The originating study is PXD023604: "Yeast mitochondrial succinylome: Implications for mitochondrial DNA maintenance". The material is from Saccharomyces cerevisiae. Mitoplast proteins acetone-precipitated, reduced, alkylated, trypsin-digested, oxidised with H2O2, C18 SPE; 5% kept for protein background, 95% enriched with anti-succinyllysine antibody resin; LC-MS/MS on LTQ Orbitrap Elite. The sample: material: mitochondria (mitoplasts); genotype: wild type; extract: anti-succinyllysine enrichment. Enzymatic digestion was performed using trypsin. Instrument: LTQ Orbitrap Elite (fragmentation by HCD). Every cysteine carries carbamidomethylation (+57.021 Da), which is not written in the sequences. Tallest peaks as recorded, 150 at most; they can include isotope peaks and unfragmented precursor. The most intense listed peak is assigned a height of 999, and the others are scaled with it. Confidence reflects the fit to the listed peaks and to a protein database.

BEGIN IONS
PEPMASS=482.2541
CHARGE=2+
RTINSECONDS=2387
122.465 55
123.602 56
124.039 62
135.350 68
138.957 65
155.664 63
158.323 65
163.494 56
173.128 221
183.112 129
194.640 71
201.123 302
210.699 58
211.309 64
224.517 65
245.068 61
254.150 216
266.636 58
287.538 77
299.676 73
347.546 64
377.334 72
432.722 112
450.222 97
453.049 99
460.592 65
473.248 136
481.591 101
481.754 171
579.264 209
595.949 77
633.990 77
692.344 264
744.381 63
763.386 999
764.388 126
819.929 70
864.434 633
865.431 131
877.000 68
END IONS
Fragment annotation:
763.386  y7
864.434  y8
201.123  b2
692.344  y6
173.128  a2
254.150  b3-H2O
579.264  y5
473.248  parent-H2O++
865.431  y8 isotope
183.112  b2-H2O
764.388  y7 isotope
432.722  y8++
450.222  y4
Call: VTALESESK
Estimated probability: 0.99
Molecular formula: C40H70N10O17
Calculated mass: 962.4920 Da
Intensity explained: 65%
Cleavages seen: 5 of 8
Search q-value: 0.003
Cleavage: one end was not made by the enzyme